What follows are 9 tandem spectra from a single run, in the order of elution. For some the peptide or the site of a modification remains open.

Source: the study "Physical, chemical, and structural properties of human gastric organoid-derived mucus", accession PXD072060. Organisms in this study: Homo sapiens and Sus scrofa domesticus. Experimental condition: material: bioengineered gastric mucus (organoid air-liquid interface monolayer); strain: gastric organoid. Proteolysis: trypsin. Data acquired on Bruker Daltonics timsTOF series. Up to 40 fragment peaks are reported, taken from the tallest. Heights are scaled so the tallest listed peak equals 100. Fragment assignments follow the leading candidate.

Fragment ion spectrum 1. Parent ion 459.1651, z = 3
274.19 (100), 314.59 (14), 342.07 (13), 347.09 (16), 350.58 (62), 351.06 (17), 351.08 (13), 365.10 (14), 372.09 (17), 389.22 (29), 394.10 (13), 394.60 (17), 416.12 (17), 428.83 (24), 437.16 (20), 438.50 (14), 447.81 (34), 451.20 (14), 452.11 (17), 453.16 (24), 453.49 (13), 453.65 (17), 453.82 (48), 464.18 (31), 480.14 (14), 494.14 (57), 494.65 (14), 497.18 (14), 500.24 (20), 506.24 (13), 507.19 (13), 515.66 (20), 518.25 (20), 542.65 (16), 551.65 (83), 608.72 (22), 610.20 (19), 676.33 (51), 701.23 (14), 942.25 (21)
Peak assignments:
  274.19 y(2)
  389.22 y(3)
  518.25 y(4)
  676.33 y(6)
  507.19 y(9)²⁺
  500.24 y(4)-H2O
  453.16 p-H2O³⁺
  453.49 p-NH3³⁺
Proposed sequence: C[Carbamidomethyl]DSSPDSAEDVR and a calcium ion in place of two protons (+37.947 Da), position not fixed by the fragments - tentative

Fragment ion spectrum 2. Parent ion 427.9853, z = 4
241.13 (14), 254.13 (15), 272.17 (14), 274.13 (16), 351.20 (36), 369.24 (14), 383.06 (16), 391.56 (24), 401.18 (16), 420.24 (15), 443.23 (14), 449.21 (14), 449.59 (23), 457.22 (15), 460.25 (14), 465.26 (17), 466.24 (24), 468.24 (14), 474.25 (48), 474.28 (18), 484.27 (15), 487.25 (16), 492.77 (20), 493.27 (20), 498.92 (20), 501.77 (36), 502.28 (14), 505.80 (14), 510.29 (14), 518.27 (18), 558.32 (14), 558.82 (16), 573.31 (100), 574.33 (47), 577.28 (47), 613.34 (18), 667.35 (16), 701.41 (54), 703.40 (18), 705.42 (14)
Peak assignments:
  272.17 y(2)
  474.25 y(3)
  573.31 y(4)
  701.41 y(5)
  351.20 y(5)²⁺
  501.77 y(8)²⁺
  558.32 y(9)²⁺
  466.24 b(4)
  457.22 y(3)-NH3
  492.77 y(8)-H2O²⁺
  493.27 y(8)-NH3²⁺
  613.34 y(10)-H2O²⁺
  449.21 b(4)-NH3
  558.82 y(9)²⁺ isotope
Proposed sequence: HTLNQIDSVKVW[Oxidation]PR - leaning

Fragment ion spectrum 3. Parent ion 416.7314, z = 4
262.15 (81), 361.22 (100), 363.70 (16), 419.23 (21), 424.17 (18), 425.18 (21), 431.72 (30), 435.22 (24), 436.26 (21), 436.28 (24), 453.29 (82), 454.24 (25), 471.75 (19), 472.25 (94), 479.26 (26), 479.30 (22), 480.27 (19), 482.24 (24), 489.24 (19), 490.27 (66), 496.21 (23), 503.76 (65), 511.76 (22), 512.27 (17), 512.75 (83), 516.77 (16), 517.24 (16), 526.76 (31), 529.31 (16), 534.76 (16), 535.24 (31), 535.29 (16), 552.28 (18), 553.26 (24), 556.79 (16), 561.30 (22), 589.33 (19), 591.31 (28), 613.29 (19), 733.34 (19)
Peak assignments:
  262.15 y(2)
  361.22 y(3)
  613.29 y(5)
  363.70 y(6)²⁺
  453.29 b(4)
  496.21 y(4)-H2O
  436.26 b(4)-NH3
Proposed sequence: KVPQVSTPTLVEVSR, carrying an aluminium ion in place of three protons (+23.958 Da) at an undetermined site - tentative

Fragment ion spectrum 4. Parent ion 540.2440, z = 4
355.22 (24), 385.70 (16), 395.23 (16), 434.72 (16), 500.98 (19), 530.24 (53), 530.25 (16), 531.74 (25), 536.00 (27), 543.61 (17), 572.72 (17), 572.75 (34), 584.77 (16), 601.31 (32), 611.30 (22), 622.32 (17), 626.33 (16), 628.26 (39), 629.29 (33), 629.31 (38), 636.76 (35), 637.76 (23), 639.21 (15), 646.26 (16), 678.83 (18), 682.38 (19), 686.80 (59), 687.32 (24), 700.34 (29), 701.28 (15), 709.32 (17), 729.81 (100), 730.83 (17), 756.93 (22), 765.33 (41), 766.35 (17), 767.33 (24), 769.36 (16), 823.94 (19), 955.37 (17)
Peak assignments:
  636.76 y(12)²⁺
  729.81 y(14)²⁺
  765.33 y(15)²⁺
  530.24 b(5)
  629.31 b(6)
  700.34 b(7)
  385.70 y(7)-NH3²⁺
  628.26 y(12)-NH3²⁺
  611.30 b(6)-H2O
  769.36 b(8)-H2O
  434.72 b(9)-H2O²⁺
  601.31 a(6)
Proposed sequence: HTFSGVASVESSSGEAFHVGK with a calcium ion in place of two protons (+37.947 Da); the site is not settled - tentative

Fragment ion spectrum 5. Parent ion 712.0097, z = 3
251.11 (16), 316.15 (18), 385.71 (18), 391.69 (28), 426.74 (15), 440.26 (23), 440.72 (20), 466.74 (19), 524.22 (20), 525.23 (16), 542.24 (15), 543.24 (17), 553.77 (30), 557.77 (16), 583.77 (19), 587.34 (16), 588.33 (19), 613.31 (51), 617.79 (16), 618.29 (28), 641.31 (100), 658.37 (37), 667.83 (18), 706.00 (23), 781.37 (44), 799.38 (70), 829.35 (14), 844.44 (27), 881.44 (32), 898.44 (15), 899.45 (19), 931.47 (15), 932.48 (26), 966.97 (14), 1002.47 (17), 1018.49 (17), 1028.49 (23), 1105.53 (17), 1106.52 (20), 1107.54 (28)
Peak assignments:
  1105.53 y(8)
  617.79 y(9)²⁺
  898.44 b(7)
  440.72 b(7)-H2O²⁺
  618.29 y(9)²⁺ isotope
  899.45 b(7) isotope
  1106.52 y(8) isotope
Proposed sequence: EVQQRQEENERQM[Oxidation]QQR at M+2 - tentative

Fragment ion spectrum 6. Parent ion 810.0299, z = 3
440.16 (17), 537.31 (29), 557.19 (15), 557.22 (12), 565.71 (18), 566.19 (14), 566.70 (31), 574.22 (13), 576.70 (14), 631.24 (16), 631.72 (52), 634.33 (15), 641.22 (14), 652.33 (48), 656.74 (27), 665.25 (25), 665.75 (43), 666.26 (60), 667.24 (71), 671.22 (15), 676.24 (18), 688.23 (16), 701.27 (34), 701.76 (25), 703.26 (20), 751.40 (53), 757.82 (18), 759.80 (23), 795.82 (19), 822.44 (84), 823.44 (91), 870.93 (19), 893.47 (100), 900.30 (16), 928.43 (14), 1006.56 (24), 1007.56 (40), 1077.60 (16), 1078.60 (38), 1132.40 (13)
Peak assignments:
  537.31 y(4)
  652.33 y(5)
  751.40 y(6)
  822.44 y(7)
  893.47 y(8)
  1006.56 y(9)
  1077.60 y(10)
  870.93 y(16)²⁺
  928.43 y(17)²⁺
  688.23 b(6)
  900.30 b(8)
  634.33 y(5)-H2O
  440.16 b(4)-H2O
Proposed sequence: EPAC[Carbamidomethyl]DDPDTEQAALAAVDYINK with a sodium ion in place of a proton (+21.982 Da) (unlocalised) - tentative

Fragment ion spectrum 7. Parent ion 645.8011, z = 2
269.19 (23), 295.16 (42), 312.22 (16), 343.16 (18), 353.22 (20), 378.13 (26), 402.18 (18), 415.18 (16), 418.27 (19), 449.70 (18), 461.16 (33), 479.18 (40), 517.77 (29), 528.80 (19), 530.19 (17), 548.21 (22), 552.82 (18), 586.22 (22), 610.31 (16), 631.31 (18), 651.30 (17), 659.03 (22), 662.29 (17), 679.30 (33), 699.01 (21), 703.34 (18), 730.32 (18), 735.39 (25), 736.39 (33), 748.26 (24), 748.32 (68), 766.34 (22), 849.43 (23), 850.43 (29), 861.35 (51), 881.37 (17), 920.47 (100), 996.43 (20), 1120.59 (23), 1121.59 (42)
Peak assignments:
  295.16 y(2)
  378.13 b(3)
  479.18 b(4)
  679.30 b(6)
  766.34 b(7)
  996.43 b(9)
  461.16 b(4)-H2O
  548.21 b(5)-H2O
  748.32 b(7)-H2O
  651.30 a(6)
Proposed sequence: DDFTSLSMVLY - confident
PTMs: none | Matched intensity: 30% | From protein: Vitamin D-binding protein (GC, A0A8D0T3D6)

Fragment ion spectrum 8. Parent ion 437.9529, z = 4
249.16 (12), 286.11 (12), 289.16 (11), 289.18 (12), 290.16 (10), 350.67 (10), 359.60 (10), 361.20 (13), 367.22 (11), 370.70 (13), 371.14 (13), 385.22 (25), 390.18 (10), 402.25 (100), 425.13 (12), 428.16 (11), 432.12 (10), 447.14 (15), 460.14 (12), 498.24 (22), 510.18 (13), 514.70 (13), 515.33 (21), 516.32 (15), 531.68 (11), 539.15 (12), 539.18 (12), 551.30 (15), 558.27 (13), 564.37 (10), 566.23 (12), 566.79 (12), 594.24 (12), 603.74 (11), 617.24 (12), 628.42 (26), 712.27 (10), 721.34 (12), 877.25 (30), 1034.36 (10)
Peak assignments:
  289.16 y(2)
  402.25 y(3)
  515.33 y(4)
  628.42 y(5)
  1034.36 b(8)
  385.22 y(3)-NH3
Proposed sequence: MPC[Carbamidomethyl]TEDYLSLILNR with an aluminium ion in place of three protons (+23.958 Da); the site is not settled - tentative

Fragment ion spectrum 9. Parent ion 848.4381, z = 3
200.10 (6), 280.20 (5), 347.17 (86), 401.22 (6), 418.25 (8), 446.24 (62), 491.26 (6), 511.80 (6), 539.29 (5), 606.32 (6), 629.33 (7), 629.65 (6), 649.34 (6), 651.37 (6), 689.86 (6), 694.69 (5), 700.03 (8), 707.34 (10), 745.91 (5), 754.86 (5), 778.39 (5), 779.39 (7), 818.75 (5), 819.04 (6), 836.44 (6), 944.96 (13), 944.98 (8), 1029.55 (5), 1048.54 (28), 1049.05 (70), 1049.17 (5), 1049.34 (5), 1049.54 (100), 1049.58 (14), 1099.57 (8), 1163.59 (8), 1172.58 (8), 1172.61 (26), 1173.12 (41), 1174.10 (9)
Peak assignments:
  491.26 y(4)
  707.34 y(6)
  778.39 y(7)
  1049.54 y(20)²⁺
  1172.58 y(22)²⁺
  200.10 b(2)
  347.17 b(3)
  446.24 b(4)
  1163.59 y(22)-H2O²⁺
Proposed sequence: AQFVPLPVSVSVEFAVAATDC[Carbamidomethyl]IAK + an aluminium ion in place of three protons (+23.958 Da) (site open) - doubtful